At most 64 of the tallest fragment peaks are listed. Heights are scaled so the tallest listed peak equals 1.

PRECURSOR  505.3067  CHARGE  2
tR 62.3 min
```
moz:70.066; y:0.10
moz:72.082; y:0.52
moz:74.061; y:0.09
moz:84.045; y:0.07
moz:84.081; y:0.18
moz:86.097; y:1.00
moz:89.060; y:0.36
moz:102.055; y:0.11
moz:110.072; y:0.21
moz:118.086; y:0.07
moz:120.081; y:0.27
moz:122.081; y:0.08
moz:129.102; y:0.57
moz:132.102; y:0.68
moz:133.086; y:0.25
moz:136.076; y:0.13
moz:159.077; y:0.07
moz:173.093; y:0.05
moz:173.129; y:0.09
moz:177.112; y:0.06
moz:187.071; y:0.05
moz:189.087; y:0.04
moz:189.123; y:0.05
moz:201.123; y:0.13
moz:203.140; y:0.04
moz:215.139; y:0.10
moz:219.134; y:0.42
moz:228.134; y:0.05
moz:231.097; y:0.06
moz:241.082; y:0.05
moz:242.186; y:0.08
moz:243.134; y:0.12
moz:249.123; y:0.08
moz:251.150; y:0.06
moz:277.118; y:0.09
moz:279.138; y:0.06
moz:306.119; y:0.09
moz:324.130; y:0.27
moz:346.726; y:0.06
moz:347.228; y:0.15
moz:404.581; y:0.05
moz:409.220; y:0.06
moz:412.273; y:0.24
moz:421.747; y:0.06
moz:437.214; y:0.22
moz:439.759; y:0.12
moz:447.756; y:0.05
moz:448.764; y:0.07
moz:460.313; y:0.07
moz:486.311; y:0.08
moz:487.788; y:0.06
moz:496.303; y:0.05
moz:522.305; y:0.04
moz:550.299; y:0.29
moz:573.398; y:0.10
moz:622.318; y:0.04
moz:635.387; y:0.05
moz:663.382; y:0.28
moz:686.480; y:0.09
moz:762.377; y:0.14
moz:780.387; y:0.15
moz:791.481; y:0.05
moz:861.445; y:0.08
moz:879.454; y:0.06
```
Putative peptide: GEHLLLKSL
Match probability: 99%
Lower-ranked matches: none close
Molecular formula: C46H80N12O13; Calculated mass: 1008.5968 Da; Share of listed intensity explained: 55%; Source protein: Mitochondrial outer membrane protein SLC25A46 (SLC25A46, Q96AG3); Position in protein: 200-208; Organism: Homo sapiens; Observed mass: 1008.599 Da; Stretches of unproven order: G1-E2
Interpreted peaks:
84.045	Imm-E-H2O
84.081	Imm-K-NH3
86.097	Imm-L/I
102.055	Imm-E
110.072	Imm-H
132.102	y1
159.077	a2
187.071	b2
201.123	y2-H2O
219.134	y2
242.186	internal-LK
251.150	internal-HL
306.119	b3-H2O
324.130	b3
347.228	y3
409.220	a4
412.273	y7²⁺
437.214	b4
439.759	b8²⁺
460.313	y4
496.303	precursor-H2O²⁺
522.305	a5
550.299	b5
573.398	y5
635.387	a6
663.382	b6
686.480	y6
791.481	b7

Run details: The specimen is from Homo sapiens. The sample: strain: HMy2.C1R transfected with HLA-B*40:02; material: B lymphoblastoid cells; extract: HLA class I-bound peptides (W6/32 immunoaffinity, acid elution). Enzyme field: none; sample not digested. Instrument: Q Exactive; fragmentation: HCD.